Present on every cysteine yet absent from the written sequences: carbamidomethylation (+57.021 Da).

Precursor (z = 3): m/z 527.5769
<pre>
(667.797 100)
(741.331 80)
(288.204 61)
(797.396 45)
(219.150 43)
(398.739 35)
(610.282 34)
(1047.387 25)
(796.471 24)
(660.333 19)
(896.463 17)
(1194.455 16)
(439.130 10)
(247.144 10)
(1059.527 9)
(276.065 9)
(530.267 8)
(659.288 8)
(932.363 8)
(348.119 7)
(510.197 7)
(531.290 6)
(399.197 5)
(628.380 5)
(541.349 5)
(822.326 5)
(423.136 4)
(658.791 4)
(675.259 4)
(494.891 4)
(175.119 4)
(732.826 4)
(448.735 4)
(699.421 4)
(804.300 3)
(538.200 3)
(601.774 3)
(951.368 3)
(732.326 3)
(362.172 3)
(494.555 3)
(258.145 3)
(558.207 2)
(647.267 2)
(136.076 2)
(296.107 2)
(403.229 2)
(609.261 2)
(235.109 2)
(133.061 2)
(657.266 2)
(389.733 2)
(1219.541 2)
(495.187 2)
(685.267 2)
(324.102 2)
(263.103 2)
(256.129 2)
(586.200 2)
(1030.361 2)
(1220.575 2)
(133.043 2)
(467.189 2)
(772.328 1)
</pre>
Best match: VFDCYVHEQDLR
Certainty: very high, 99%
Other contenders: none
PTMs: only the fixed ones
Calculated monoisotopic mass: 1579.7089 Da
Error: -0.0 ppm
Bonds covered: 11 of 11
Protein: Uncharacterized protein (FEAC_13850, A0A0D8FUC5)
Protein positions: 135-146
Species: Ferrimicrobium acidiphilum
Annotation:
* 133.043 = imm(C(cam))
* 136.076 = imm(Y)
* 175.119 = y1+
* 219.150 = a2+
* 235.109 = internal FD-CO
* 247.144 = b2+
* 263.103 = internal FD
* 276.065 = internal DC
* 288.204 = y2+
* 296.107 = internal CY-CO
* 324.102 = internal CY
* 362.172 = b3+
* 399.197 = y6++
* 403.229 = y3+
* 423.136 = internal FDC
* 439.130 = internal DCY
* 448.735 = y7++
* 494.555 = y11+++
* 494.891 = y11+++ M+1
* 510.197 = internal HEQD
* 530.267 = y8++
* 531.290 = y4+
* 538.200 = internal DCYV
* 586.200 = internal FDCY
* 601.774 = y9-NH3++
* 610.282 = y9++
* 647.267 = b10++
* 658.791 = y10-H2O++
* 659.288 = y10-NH3++
* 660.333 = y5+
* 667.797 = y10++
* 685.267 = b5+
* 732.326 = y11-H2O++
* 732.826 = y11-H2O++ M+1
* 741.331 = y11++
* 797.396 = y6+
* 896.463 = y7+
* 1059.527 = y8+
Likely also present: SGLPASPGLVR (2+), giving b3+ 258.145, y5+ 541.349, y6+ 628.380, y7+ 699.421, y8+ 796.471

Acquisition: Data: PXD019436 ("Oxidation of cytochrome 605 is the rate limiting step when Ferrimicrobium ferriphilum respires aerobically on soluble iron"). This one is from Ferrimicrobium acidiphilum DSM 19497. The proteins had been digested by trypsin. MS/MS on Orbitrap Fusion, fragmentation by HCD.